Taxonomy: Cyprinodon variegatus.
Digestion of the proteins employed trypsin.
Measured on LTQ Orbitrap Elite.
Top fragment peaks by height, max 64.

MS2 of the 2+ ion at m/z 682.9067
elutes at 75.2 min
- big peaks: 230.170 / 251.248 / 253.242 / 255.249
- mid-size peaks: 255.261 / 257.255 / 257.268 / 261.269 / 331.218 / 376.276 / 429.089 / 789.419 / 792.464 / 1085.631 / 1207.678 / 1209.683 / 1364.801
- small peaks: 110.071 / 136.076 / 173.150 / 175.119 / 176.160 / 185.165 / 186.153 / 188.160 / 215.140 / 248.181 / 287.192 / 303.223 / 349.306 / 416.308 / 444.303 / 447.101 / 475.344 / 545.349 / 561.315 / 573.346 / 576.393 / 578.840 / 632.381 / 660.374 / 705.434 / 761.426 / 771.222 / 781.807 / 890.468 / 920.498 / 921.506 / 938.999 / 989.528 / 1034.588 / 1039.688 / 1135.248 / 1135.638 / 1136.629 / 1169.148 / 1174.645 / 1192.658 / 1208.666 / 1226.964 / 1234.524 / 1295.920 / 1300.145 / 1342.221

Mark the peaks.
230.17 (tag ion), 303.22 (a1), 331.22 (b1), 376.28 (y1), 416.31 (a2), 444.30 (b2), 475.34 (y2), 545.35 (a3), 573.35 (b3), 576.39 (y3), 632.38 (a4), 660.37 (b4), 705.43 (y4), 761.43 (a5), 789.42 (b5), 792.46 (y5), 890.47 (b6), 921.51 (y6), 989.53 (b7), 1034.59 (y7), 1364.80 (prec)

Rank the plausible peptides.
[TMT6plex]-TIESETVK[TMT6plex], probability 99%